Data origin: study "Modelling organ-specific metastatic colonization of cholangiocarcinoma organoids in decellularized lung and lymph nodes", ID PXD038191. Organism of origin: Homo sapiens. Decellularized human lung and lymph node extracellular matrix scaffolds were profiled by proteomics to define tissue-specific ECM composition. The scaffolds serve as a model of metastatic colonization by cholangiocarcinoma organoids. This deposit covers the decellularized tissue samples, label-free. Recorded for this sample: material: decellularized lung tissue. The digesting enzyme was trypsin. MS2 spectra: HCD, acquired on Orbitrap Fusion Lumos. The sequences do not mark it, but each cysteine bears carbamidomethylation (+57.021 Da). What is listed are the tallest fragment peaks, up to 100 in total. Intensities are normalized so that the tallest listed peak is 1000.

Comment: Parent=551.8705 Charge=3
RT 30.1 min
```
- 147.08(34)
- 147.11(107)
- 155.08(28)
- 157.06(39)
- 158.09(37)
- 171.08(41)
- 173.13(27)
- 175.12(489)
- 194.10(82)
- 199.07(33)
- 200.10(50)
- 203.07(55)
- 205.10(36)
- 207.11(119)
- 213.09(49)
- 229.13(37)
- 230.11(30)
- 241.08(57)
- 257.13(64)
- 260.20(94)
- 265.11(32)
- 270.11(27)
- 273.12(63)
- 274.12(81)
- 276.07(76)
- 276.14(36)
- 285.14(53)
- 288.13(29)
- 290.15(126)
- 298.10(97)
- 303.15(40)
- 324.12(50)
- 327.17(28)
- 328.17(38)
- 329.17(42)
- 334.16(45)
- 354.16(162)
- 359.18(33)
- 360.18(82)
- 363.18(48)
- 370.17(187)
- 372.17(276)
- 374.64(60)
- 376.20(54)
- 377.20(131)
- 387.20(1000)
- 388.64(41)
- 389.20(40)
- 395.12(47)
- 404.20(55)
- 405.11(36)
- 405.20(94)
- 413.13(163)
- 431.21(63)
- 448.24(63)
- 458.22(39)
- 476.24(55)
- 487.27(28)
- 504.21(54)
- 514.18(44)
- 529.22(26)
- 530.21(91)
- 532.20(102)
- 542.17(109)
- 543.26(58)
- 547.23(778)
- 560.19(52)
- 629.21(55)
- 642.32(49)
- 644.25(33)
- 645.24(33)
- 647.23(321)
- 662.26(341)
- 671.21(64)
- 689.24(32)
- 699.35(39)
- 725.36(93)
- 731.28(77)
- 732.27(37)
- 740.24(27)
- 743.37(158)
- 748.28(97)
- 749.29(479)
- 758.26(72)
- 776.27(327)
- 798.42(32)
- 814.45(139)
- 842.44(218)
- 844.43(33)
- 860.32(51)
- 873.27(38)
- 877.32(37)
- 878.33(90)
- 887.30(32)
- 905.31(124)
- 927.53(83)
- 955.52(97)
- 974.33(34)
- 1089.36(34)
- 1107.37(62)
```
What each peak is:
ion	m/z
y1-NH3	158.09
y1	175.12
y3++	194.10
int(SD)	203.07
a2	207.11
int(PD)	213.09
y4-H2O++	265.11
int(HC-CO)	270.11
y2-NH3	273.12
y4++	274.12
int(CD)	276.07
int(FH)	285.14
y2	290.15
int(HC)	298.10
b5++	324.12
b3-H2O	354.16
y3-NH3	370.17
b3	372.17
y3	387.20
b6++	388.64
int(CDE)	405.11
int(HCD)	413.13
a4	504.21
y4-H2O	529.22
y4-NH3	530.21
b4	532.20
int(HCDE)	542.17
y4	547.23
int(FHCD)	560.19
b5-H2O	629.21
y5-H2O	644.25
y5-NH3	645.24
b5	647.23
y5	662.26
y6-H2O	731.28
y6-NH3	732.27
a6	748.28
y6	749.29
b6-H2O	758.26
b6	776.27
y7-H2O	860.32
a7	877.32
y7	878.33
b7-H2O	887.30
b7	905.31
b8-H2O	974.33
b9-H2O	1089.36
b9	1107.37
Plausible peptides:
1. SFHCDEESDCPDR: 99%
PTMs: only the fixed ones | Calculated mass: 1652.5831 Da | Share of listed intensity explained: 69% | Bond coverage: 10 of 12 | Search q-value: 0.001 | Protein's organism: Homo sapiens | Observed mass: 1652.590 Da | Residues whose order the peaks leave open: S1-H3